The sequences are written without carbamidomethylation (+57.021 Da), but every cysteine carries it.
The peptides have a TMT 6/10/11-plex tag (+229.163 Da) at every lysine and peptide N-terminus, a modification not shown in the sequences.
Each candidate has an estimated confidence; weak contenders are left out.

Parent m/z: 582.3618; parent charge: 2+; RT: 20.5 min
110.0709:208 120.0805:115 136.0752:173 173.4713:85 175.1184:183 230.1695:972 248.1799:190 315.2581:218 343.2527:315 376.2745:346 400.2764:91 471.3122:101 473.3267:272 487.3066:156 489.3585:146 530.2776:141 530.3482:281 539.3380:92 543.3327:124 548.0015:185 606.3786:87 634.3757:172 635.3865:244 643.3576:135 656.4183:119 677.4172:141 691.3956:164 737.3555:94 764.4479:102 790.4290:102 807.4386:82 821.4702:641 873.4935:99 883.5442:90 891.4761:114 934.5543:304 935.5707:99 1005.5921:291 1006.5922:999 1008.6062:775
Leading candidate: IGSFGPK
Confidence: 0.99
Runners-up: none in contention
Modified residues: only the fixed ones
Error: -2.2 ppm
Share of listed intensity explained: 44%
Cleavages seen: 6 of 6
Source protein: Acetyl-CoA carboxylase-like protein (CTHT_0021690, G0S3L5)
Position in protein: 1638-1644
Taxon: Chaetomium thermophilum
Observed mass: 1162.709 Da
Stretches of unproven order: none
Assigned peaks:
- 376.27: y1
- 473.33: y2
- 530.35: y3
- 677.42: y4
- 764.45: y5
- 821.47: y6
- 343.25: b1
- 400.28: b2
- 487.31: b3
- 634.38: b4
- 691.40: b5
- 315.26: a1
- 606.38: a4
- 120.08: imm. F
- 230.17: tag ion
Probably co-isolated: QGDLFTVR (2+, m/z 582.83): y1 175.12, b3 530.28, y5 635.39, b4 643.36, b5 790.43, y7 807.44, b6 891.48

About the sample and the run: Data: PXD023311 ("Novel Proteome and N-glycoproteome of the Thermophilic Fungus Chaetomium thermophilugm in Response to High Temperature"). The sample comes from Thermochaetoides thermophila. Conditions of this sample: strain: CGMCC 3.17990; material: mycelium; medium: CCM medium; time: 3 days growth; temperature: 30, 50 and 55 °C mixed in one TMT set; fraction: 8. Protease used: trypsin. Tandem mass spectra were obtained on Q Exactive Plus by means of HCD fragmentation.